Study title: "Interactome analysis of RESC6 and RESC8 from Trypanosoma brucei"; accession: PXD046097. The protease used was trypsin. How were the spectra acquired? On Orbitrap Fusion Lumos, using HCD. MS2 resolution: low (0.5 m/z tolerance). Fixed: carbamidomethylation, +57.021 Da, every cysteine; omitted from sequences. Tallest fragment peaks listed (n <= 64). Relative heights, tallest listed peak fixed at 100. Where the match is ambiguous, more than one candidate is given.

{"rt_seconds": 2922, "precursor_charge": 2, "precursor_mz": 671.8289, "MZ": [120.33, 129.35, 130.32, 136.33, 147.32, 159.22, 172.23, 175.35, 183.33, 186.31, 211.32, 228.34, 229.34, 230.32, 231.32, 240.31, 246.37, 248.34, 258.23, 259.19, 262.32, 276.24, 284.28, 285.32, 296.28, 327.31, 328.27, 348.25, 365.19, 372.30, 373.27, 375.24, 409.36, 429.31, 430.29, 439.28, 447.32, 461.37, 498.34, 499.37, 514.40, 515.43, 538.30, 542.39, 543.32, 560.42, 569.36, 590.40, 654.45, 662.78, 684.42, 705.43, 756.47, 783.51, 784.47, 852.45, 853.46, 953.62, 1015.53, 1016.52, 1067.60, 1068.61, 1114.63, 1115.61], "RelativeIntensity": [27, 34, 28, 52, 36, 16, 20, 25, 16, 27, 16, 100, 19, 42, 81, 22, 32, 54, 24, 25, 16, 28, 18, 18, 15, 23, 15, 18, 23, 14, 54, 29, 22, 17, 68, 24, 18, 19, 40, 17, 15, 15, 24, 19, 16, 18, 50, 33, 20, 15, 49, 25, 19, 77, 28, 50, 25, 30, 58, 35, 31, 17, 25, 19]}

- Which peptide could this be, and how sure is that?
  1. QFNGIVDCYVK (0.99)

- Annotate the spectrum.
  imm F 120.33
imm Y 136.33
y1 147.32
y2-18 228.34
y2 246.37
a2 248.34
b2-18 258.23
b2-17 259.19
b2 276.24
b3-18 372.30
b3-17 373.27
y3 409.36
b4-18 429.31
b4-17 430.29
b4 447.32
b5-18 542.39
b5 560.42
y4 569.36
y5 684.42
b7-18 756.47
y6 783.51
y6+i 784.47
y8 953.62
y9 1067.60
y9+i 1068.61